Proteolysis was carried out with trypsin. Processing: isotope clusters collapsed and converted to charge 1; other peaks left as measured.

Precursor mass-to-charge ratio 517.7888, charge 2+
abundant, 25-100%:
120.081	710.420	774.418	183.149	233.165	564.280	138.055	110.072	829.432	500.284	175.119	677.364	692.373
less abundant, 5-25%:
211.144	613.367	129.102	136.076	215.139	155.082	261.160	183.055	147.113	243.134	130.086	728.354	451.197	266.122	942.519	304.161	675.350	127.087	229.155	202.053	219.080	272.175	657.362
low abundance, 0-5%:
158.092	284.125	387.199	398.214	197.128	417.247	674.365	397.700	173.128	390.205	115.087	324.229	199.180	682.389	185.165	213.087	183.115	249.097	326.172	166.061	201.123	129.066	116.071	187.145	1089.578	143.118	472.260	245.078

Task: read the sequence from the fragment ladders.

With m/z 517.7888 and charge 2+, the precursor has a neutral mass of 1033.563 Da.

y ions in order from the C-terminus, measured from water plus a proton (19.018):
y1 175.119: +156.101 = R
y2 304.161: +129.042 = E
y3 451.197: +147.036 = M(+15.99)
y4 564.280: +113.083 = L/I
y5 677.364: +113.084 = L/I
y6 774.418: +97.054 = P
MH+ minus the last y ion: 260.15 = a gap that fits F + L/I (order open)

Sequence with mass gaps: [260.15]PLLM(+15.99)ER. Leu and Ile weigh the same, so both are written L.

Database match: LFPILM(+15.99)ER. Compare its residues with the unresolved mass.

The gap of 260.15 is LF, calculated 260.152.
Peptide mass: 1033.563 Da (calculated).

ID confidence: 99%
Peak assignments: 120.081 -> F immonium, 710.420 -> y6-CH4SO, 774.418 -> y6, 233.165 -> a2, 564.280 -> y4, 500.284 -> y4-CH4SO, 175.119 -> y1, 677.364 -> y5, 613.367 -> y5-CH4SO, 261.160 -> b2, 451.197 -> y3, 304.161 -> y2, 158.092 -> y1-NH3, 387.199 -> y3-CH4SO, 324.229 -> PIL internal